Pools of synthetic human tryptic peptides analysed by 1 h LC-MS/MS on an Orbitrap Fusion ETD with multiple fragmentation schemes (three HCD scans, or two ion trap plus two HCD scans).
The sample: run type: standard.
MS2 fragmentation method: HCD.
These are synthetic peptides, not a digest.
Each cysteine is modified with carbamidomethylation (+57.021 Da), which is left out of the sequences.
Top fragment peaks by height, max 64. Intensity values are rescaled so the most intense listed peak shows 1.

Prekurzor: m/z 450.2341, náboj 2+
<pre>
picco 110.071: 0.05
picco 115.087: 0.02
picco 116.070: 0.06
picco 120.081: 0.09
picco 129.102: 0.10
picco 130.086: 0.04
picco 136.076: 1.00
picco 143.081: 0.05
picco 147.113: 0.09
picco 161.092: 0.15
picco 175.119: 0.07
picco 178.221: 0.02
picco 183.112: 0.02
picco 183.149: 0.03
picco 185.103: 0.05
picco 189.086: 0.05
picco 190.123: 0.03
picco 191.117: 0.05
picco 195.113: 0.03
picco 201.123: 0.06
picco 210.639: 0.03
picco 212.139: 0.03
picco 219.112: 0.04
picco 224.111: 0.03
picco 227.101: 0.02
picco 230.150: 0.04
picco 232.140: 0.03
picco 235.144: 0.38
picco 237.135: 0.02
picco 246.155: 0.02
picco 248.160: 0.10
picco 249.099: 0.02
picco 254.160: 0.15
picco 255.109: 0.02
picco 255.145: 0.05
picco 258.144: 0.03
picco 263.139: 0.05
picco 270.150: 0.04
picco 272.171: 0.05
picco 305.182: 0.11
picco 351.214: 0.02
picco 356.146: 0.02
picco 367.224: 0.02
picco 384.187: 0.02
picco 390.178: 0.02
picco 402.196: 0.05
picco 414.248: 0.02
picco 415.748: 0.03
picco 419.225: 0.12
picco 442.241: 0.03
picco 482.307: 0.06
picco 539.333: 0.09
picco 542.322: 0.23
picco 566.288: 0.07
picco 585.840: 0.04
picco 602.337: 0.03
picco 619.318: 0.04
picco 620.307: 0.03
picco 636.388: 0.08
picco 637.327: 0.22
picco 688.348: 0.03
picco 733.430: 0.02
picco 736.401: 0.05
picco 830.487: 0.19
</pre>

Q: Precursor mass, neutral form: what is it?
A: The m/z less the proton mass (1.00728), all multiplied by 2, is 898.454 Da.

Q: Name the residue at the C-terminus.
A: Lysine (K).

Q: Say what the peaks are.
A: imm. F = 120.081, y1-H2O = 129.102, y1-NH3 = 130.086, imm. Y = 136.076, y1 = 147.113, internal AF-CO = 191.117, internal AF = 219.112, y2-H2O = 230.150, a2 = 235.144, y2 = 248.160, b2 = 263.139, y3 = 305.182, internal AFNG = 390.178, y4-NH3 = 402.196, y4 = 419.225, y5 = 566.288, y6-H2O = 619.318, y6-NH3 = 620.307, y6 = 637.327, y7 = 736.401

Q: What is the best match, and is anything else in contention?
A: YVAFNGTK (prob. 99%)

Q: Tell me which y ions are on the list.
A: y1, y2, y3, y4, y5, y6 and y7.